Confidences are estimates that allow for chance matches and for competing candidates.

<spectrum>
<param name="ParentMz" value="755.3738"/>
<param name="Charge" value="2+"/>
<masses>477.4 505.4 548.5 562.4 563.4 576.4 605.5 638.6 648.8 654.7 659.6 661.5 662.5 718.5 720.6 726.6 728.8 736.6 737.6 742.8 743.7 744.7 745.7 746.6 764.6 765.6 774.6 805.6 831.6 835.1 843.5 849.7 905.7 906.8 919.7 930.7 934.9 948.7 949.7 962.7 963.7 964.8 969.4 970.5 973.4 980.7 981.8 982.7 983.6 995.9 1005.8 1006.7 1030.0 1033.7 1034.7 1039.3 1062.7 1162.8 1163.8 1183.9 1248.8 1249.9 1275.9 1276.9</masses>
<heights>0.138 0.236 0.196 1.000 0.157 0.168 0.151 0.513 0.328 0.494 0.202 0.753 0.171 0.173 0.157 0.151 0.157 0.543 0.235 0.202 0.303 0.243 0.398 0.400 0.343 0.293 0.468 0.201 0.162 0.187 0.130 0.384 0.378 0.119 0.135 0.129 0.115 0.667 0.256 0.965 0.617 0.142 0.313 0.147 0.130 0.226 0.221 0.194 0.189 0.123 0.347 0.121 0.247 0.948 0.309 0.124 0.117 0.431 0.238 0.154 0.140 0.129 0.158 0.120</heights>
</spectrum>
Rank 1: SFLEAGMIVGGWDK - very high, 99%
PTMs: none | Calculated monoisotopic mass: 1508.7334 Da | Precursor mass error: -0.2 ppm | Explained intensity: 65% | Cleavages seen: 11 of 13 | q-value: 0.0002 | Residues the ladder does not order: S1-F2, D13-K14
Fragment assignments:
505.4,y4
562.4,y5 +G
661.5,y6 +V
774.6,y7 +I
905.7,y8 +M
962.7,y9 +G
1033.7,y10 +A
1162.8,y11 +E
1275.9,y12 +L
638.6,y12^2
477.4,b4
548.5,b5 +A
605.5,b6 +G
736.6,b7 +M
849.7,b8 +I
948.7,b9 +V
1005.8,b10 +G
1062.7,b11 +G
1248.8,b12 +W
718.5,b7-H2O
831.6,b8-H2O
930.7,b9-H2O
746.6,parent-H2O^2
563.4,y5 iso1
662.5,y6 iso1
737.6,b7 iso1
906.8,y8 iso1
949.7,b9 iso1
963.7,y9 iso1
1006.7,b10 iso1
1034.7,y10 iso1
1163.8,y11 iso1
1249.9,b12 iso1
1276.9,y12 iso1

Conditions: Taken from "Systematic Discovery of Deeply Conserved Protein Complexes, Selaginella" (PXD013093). Source species: Selaginella moellendorffii. The sample: run type: fraction series; material: green tissue; extract: native protein extract, size exclusion chromatography; fraction: SEC fraction 12. Protein digestion was performed with trypsin. Instrument for these spectra: Orbitrap Fusion Lumos. Expect fragment mass errors of up to 0.5 m/z.